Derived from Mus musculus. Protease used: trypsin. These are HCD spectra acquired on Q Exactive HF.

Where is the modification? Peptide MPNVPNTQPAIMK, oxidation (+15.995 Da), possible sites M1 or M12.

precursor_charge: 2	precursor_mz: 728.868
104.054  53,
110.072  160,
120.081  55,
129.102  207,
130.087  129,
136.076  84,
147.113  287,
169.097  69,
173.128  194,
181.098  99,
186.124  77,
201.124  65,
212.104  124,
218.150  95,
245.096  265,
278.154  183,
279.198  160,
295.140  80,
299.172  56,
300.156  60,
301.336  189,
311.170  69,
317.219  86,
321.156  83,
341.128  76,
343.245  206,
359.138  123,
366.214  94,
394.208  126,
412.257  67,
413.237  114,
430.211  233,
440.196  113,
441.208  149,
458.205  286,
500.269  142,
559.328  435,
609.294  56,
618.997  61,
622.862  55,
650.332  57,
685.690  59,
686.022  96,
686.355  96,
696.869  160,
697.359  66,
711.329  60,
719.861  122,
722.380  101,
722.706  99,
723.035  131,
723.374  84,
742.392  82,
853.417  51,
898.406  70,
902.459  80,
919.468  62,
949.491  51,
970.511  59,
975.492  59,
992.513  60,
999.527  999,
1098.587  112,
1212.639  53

Modification at M1 explains b4 at 458.205, y5 at 559.328 and y9 at 999.527; modification at M12 does not. The peptide is M(ox)PNVPNTQPAIMK; the site is M1.

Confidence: 90%
Lower-ranked matches: MP(ox)NVPNTQPAIMK 5%
Fragment matches under the best match:
147.113: y1
278.154: y2
559.328: y5
999.527: y9
500.269: y9++
1098.587: y10
1212.639: y11
245.096: b2
359.138: b3
458.205: b4
898.406: b8
129.102: y1-H2O
130.087: y1-NH3
181.098: b2-CH4SO
295.140: b3-CH4SO
341.128: b3-H2O
394.208: b4-CH4SO
440.196: b4-H2O
430.211: a4
696.869: precursor-CH4SO++
719.861: precursor-H2O++
169.097: internal PA
212.104: internal PN
311.170: internal PNV
441.208: internal PNTQ
609.294: internal PNTQPA
104.054: immonium M